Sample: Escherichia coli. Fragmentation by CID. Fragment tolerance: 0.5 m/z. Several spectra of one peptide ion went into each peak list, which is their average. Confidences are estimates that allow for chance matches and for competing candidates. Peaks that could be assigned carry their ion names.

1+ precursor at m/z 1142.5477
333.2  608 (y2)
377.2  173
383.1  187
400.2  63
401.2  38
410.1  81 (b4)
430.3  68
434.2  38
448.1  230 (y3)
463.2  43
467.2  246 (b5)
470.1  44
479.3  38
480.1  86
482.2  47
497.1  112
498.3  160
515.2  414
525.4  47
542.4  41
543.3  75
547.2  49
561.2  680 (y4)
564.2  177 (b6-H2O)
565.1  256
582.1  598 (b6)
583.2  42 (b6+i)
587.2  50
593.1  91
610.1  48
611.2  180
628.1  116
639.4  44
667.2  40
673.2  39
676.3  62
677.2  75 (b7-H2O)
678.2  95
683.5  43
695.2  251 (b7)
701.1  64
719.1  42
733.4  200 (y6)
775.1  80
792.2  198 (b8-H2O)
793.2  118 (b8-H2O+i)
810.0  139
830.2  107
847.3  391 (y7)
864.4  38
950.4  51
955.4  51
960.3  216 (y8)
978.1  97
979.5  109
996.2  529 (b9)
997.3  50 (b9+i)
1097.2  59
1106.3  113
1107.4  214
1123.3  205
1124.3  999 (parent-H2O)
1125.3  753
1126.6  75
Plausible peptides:
  Q(pyro)AINGDLDWK | 99%
Chemical formula: C51H75N13O17
Protein: Fatty acid oxidation complex subunit alpha (fadB, P21177)
Location: 203-212
Protein's organism: Escherichia coli